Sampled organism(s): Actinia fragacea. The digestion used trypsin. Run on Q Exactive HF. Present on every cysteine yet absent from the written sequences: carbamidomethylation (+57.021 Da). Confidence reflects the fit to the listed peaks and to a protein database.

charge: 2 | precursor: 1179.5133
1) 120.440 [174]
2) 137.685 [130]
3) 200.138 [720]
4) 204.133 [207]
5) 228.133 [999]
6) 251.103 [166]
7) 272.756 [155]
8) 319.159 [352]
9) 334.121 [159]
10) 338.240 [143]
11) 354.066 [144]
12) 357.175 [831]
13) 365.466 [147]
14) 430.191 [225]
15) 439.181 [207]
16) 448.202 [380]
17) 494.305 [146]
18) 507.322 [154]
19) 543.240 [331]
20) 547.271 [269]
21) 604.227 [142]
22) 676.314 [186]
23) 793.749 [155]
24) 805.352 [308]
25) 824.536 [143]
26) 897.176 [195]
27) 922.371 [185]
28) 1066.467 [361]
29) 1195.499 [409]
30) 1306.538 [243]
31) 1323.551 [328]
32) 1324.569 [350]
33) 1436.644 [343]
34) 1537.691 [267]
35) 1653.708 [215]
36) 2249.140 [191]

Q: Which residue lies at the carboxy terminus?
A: Lysine, K.

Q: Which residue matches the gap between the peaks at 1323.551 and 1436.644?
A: gap=113.093; residue=leucine or isoleucine (L/I); residue mass=113.084

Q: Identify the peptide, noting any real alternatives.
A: {"NLEADYDTLQENFEEVEDGK": 0.99}

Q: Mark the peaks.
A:
204.133: y2
319.159: y3
448.202: y4
547.271: y5
676.314: y6
805.352: y7
1066.467: y9
1195.499: y10
1323.551: y11
1436.644: y12
1537.691: y13
228.133: b2
357.175: b3
543.240: b5
922.371: b8
430.191: y4-H2O
1306.538: y11-NH3
200.138: a2

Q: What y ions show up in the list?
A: y2, y3, y4, y5, y6, y7, y9, y10, y11, y12 and y13.

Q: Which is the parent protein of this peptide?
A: Myosin heavy chain, striated muscle-like isoform X1 (LOC116299520, A0A6P8IE54, Actinia tenebrosa), residues 1325 to 1344.

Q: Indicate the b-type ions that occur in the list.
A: b2, b3, b5 and b8.

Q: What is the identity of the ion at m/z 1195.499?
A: The ion y10 accounts for m/z 1195.499: the last 10 residues (ENFEEVEDGK), charge 1+.